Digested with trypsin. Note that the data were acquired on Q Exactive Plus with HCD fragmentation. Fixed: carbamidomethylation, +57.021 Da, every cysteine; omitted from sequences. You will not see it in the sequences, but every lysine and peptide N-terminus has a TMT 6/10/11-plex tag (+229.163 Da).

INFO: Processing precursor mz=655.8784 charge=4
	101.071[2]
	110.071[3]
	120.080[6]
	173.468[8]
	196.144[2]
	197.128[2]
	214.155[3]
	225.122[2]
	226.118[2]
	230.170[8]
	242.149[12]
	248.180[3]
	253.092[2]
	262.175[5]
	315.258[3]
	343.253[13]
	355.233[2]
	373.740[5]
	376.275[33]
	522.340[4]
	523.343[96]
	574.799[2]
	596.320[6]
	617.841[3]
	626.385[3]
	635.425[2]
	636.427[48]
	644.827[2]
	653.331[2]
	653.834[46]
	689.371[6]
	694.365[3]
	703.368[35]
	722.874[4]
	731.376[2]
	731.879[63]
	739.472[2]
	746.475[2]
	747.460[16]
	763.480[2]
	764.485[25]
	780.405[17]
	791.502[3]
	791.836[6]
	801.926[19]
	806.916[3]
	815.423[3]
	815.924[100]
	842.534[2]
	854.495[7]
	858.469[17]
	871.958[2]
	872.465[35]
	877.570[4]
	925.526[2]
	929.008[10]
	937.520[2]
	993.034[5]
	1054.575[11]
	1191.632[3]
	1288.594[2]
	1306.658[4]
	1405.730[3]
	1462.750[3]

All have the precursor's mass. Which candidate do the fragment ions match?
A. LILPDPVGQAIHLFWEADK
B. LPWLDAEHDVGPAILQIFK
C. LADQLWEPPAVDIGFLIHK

Choice B, LPWLDAEHDVGPAILQIFK.

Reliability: 99%
Fragment annotation:
immonium Q 101.071
immonium H 110.071
immonium F 120.080
internal LQ-CO 214.155
internal GPA 226.118
intact tag 230.170
internal LQ 242.149
internal HD 253.092
y2++ 262.175
a1+ 315.258
b1+ 343.253
internal ILQ 355.233
y1+ 376.275
y2+ 523.343
b8++ 596.320
b3+ 626.385
y3+ 636.427
b9-H2O++ 644.827
b9++ 653.834
b10-H2O++ 694.365
b10++ 703.368
b11-H2O++ 722.874
b11++ 731.879
b4+ 739.472
y4-H2O+ 746.475
y4-NH3+ 747.460
y4+ 764.485
b12++ 780.405
b13-H2O++ 806.916
b13++ 815.924
b5+ 854.495
b14++ 872.465
y5+ 877.570
b6+ 925.526
b15++ 929.008
b16++ 993.034
b7+ 1054.575
b8+ 1191.632
b9+ 1306.658
b10+ 1405.730
b11+ 1462.750